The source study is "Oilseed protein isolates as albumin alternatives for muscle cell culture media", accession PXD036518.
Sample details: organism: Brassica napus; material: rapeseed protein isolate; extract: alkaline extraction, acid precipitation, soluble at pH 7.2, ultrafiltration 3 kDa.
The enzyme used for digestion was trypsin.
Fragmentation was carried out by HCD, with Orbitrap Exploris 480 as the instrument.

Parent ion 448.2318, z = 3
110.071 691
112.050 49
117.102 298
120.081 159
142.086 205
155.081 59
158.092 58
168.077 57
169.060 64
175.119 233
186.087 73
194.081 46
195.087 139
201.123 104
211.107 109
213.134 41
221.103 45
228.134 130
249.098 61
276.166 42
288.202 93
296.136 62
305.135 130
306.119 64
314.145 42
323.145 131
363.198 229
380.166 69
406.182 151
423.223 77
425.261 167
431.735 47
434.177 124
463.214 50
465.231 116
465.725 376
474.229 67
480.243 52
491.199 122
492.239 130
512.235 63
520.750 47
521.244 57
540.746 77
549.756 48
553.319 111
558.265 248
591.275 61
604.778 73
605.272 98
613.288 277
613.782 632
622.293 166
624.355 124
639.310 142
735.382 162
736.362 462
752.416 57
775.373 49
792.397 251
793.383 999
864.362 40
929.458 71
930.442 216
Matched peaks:
  175.119 y1 +R
  288.202 y2 +L
  425.261 y3 +H
  213.134 y3²⁺
  553.319 y4 +Q
  624.355 y5 +A
  752.416 y6 +Q
  463.214 b3 +K(cm)EF
  591.275 b4 +Q
  158.092 y1-NH3
  735.382 y6-NH3
  110.071 imm(H)
  120.081 imm(F)
Match: K(cm)EFQQAQHLR (fair)
Neutral mass: 1341.674 Da